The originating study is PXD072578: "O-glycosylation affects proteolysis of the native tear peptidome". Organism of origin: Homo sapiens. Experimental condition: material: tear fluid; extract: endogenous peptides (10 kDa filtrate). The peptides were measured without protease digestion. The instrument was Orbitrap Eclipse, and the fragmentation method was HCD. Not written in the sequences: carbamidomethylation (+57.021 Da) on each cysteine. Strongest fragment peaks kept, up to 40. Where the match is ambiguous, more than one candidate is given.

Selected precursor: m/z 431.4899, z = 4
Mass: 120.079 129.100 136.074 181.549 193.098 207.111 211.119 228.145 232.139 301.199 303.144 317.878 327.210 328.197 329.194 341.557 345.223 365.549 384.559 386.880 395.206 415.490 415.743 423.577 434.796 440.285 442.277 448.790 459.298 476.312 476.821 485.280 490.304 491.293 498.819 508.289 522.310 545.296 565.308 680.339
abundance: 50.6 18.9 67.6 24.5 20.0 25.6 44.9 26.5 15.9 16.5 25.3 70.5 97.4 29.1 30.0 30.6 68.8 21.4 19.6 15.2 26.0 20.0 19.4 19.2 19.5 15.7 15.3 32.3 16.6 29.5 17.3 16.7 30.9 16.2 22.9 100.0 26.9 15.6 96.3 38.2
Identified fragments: 345.223 [y3 +RGI]; 508.289 [y4 +Y]; 565.308 [y5 +G]; 680.339 [y6 +D]; 228.145 [b2 +AR]; 329.194 [b3 +T]; 442.277 [b4 +L]; 448.790 [b8++]; 522.310 [b9++ +M(+15.99)]; 386.880 [b10+++ +D]; 328.197 [y3-NH3]; 211.119 [b2-NH3]; 440.285 [b8-NH3++]; 301.199 [a3]; 415.490 [prec-CH4SO++++]; 136.074 [immonium Y]; 415.743 [prec-CH4SO++++ isotope]
Shortlist:
* ARTLKRLGM(+15.99)DGYRGI, probability 0.99
Chemical formula: C73H127N25O21S | Calculated mass: 1721.9359 Da | Explained intensity: 50% | Bonds covered: 8 of 14 | Source protein: Lysozyme C (LYZ, P61626) | Residues: 27-41 | Organism: Homo sapiens | Neutral mass: 1721.930 Da